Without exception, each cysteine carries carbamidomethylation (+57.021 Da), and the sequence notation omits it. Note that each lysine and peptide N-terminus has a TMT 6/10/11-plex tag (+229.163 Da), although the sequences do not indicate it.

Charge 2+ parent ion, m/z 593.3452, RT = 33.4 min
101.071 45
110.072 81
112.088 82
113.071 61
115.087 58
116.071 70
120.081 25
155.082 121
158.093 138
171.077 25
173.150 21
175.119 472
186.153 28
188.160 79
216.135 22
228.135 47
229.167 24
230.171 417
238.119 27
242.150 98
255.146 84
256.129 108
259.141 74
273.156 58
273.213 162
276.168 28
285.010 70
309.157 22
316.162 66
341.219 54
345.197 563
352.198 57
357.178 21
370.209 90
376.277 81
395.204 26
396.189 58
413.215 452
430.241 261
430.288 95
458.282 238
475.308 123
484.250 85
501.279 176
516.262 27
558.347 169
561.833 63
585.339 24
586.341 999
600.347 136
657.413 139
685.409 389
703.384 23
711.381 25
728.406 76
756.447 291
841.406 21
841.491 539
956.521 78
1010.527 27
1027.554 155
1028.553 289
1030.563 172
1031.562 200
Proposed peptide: DLQVAPGTR
P(correct): 99%
Molecular formula: C48[13C]4H89N14[15N]O16
Theoretical neutral mass: 1184.6716 Da
Mass error: +3.6 ppm
Bonds covered: 7 of 8
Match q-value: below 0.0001
Protein: Obscurin (Obscn, A2AAJ9)
Taxon: Mus musculus
Observed mass: 1184.676 Da
Order taken from the database: P6-G7
Interpreted peaks: y_1 = 175.12, y_2 = 276.17, y_4 = 430.24, y_5 = 501.28, y_6 = 600.35, y_7 = 728.41, y_8 = 841.49, b_1 = 345.20, b_2 = 458.28, b_3 = 586.34, b_4 = 685.41, b_5 = 756.45, y_1-NH3 = 158.09, y_2-NH3 = 259.14, y_3-NH3 = 316.16, y_4-NH3 = 413.22, y_5-NH3 = 484.25, y_7-NH3 = 711.38, a_2 = 430.29, a_3 = 558.35, a_4 = 657.41, internal-PG = 155.08, internal-QV = 228.14, internal-PGT-H2O = 238.12, internal-LQ = 242.15, internal-PGT = 256.13, internal-LQV = 341.22, Q immonium = 101.07, R-NH3 immonium = 112.09, cleaved tag = 230.17

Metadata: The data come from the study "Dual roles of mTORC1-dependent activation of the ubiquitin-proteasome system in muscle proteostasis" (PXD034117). Sampled organism(s): Mus musculus. Sample conditions: material: skeletal muscle. Enzyme used for proteolysis: trypsin. The peptides were measured on Q Exactive HF.